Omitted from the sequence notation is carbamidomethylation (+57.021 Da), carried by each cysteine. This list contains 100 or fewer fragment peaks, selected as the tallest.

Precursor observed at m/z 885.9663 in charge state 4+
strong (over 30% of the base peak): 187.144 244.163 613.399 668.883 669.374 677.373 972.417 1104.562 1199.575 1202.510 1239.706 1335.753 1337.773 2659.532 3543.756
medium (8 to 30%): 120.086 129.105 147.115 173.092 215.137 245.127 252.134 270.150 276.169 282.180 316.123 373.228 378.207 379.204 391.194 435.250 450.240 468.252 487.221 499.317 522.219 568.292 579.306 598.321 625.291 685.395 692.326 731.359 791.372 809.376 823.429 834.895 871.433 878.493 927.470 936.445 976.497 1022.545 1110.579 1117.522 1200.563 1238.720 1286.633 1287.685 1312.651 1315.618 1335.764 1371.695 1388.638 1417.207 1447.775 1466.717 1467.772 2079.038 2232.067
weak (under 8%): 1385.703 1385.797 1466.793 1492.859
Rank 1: TLYFSHGFSPVFKDLTHVEPPTDVDVILAAPK (fairly confident)
Molecular formula: C167H250N38O47 | Precursor mass error: +0.6 ppm | Share of listed intensity explained: 18% | Cleavages seen: 9 of 31 | Observed mass: 3539.836 Da | Stretches of unproven order: T1-L2, F4-F12, D14-E19, P21-I27, L28-A30
Assignments:
- y1, 147.115
- y2, 244.163
- y5, 499.317
- y12, 1238.720
- y13, 1335.753
- y19^3+, 677.373
- b2, 215.137
- b3, 378.207
- b12^2+, 692.326
- y14-NH3, 1447.775
- b6-H2O, 731.359
- a2, 187.144

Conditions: Sample details: organism: Schwanniomyces etchellsii; strain: CECT 11406; material: yeast cells. Peptides were produced with trypsin as the protease. The instrument was TripleTOF 6600+.